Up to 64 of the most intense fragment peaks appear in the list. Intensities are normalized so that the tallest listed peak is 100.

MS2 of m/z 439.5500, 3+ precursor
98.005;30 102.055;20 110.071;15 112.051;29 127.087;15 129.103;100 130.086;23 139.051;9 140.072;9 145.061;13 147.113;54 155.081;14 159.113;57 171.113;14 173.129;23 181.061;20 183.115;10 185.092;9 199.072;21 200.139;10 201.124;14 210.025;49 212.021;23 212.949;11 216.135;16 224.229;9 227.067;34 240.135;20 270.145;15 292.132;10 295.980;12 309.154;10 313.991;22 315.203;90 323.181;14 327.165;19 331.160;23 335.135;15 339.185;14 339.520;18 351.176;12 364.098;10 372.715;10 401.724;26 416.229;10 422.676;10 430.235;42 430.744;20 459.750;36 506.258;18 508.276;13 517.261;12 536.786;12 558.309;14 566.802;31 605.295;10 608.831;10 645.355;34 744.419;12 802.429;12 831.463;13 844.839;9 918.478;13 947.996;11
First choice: EDGPSSVSKDPAK [confident]
Precursor mass error: +2.0 ppm
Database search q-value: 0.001
Precursor neutral mass: 1315.628 Da
Cleavage: one end was not made by the enzyme
Peaks accounted for: a1 (102.055); y1-H2O (129.103); y1-NH3 (130.086); y1 (147.113); y2-H2O (200.139); y2-NH3 (201.124); b2-H2O (227.067); y3 (315.203); y6^2 (323.181); internal SKD (331.160); y10^3 (339.185); y7^2 (372.715); y8^2 (416.229); y4 (430.235); y9^2 (459.750); y10^2 (508.276); y11^2 (536.786); y6 (645.355); y7 (744.419); y8 (831.463); y9 (918.478)

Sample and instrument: The protease used was trypsin. The data come from Q Exactive.